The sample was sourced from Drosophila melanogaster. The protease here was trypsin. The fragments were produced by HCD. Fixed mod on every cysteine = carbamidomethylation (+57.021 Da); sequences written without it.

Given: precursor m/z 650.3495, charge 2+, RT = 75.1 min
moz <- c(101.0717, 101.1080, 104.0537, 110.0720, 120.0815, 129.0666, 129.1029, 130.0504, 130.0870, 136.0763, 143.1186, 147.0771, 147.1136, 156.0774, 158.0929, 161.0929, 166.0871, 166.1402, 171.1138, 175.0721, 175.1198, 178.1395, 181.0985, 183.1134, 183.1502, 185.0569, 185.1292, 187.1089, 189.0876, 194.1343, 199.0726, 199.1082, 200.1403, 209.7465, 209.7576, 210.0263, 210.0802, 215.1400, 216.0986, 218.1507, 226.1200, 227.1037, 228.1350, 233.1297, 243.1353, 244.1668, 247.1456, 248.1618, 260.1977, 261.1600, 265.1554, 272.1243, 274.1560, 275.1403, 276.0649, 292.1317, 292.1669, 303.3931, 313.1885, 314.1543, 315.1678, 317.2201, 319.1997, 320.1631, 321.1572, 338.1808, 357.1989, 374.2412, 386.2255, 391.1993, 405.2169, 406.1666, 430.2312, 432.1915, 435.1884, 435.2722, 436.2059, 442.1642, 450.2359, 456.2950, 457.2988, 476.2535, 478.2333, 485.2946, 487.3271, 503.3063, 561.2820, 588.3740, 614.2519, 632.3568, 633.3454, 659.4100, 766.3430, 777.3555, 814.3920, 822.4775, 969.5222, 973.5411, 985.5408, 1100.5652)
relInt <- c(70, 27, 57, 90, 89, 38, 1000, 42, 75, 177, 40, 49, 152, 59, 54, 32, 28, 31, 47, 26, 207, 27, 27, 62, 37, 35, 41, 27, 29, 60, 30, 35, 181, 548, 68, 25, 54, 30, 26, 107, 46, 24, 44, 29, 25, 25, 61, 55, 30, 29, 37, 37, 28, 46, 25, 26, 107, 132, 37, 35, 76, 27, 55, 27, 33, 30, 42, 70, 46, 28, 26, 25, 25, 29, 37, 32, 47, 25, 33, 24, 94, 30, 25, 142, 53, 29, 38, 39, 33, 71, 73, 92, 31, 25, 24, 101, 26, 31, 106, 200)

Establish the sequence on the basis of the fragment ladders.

Neutral mass 1298.684 Da (precursor m/z 650.3495, 2+).

y series, read from the C-terminus, starting from water plus a proton (19.018):
y1 147.1136: +128.0958 = K
y2 218.1507: +71.0371 = A
y3 317.2201: +99.0694 = V
y4 374.2412: +57.0211 = G
y5 487.3271: +113.0859 = L/I
y6 588.3740: +101.0469 = T
y7 659.4100: +71.0360 = A
y8 822.4775: +163.0675 = Y
y9 985.5408: +163.0633 = Y
y10 1100.5652: +115.0244 = D
Taking the last y ion from MH+ leaves 199.13 = a gap that could be A + K

b series read N-terminus first; origin at a proton (1.007):
b2 200.1403: +199.1330 = a gap that could be A + K
b3 315.1678: +115.0275 = D
b4 478.2333: +163.0655 = Y

Putting the steps together: <199.1330>DYYATLGVAK. This is not a full sequence. L = Leu or Ile.

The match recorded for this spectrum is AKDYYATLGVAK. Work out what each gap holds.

199.1330: AK, 199.132 by calculation
Whole peptide: calculated 1298.687 Da, measured 1298.684.

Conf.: highly likely
Annotation:
* 101.1080 = immonium K
* 129.1029 = y1-H2O+
* 130.0870 = y1-NH3+
* 136.0763 = immonium Y
* 147.1136 = y1+
* 183.1134 = b2-NH3+
* 200.1403 = b2+
* 218.1507 = y2+
* 228.1350 = int(GVA)
* 315.1678 = b3+
* 317.2201 = y3+
* 374.2412 = y4+
* 442.1642 = int(DYY)
* 450.2359 = a4+
* 478.2333 = b4+
* 487.3271 = y5+
* 588.3740 = y6+
* 659.4100 = y7+
* 822.4775 = y8+
* 985.5408 = y9+
* 1100.5652 = y10+